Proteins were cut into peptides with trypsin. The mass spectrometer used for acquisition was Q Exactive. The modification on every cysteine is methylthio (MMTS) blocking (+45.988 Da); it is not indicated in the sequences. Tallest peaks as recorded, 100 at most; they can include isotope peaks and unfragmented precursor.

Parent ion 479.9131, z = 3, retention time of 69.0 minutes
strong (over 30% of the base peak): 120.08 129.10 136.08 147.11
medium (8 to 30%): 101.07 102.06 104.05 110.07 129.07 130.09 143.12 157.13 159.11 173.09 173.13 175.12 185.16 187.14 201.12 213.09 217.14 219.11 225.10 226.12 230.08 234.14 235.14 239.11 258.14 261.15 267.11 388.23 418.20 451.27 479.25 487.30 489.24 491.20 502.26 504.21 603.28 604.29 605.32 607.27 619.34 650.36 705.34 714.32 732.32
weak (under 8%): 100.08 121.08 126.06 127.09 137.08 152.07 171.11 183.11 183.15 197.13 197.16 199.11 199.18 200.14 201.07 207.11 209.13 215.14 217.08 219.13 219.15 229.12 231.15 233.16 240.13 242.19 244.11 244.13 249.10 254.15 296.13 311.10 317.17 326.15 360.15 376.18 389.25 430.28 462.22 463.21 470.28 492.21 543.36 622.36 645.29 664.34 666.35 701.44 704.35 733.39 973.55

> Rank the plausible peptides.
{"KLFSEQTLDDNK": 0.99}

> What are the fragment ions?
147.11 -> y1+; 261.15 -> y2+; 376.18 -> y3+; 491.20 -> y4+; 604.29 -> y5+; 705.34 -> y6+; 242.19 -> b2+; 389.25 -> b3+; 605.32 -> b5+; 733.39 -> b6+; 129.10 -> y1-H2O+; 130.09 -> y1-NH3+; 244.13 -> y2-NH3+; 492.21 -> int(FSEQ); 101.07 -> imm Q; 102.06 -> imm E; 120.08 -> imm F; 121.08 -> imm F isotope

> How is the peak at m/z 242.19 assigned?
That peak, m/z 242.19, is b2+: the first 2 residues (KL), charge 1+.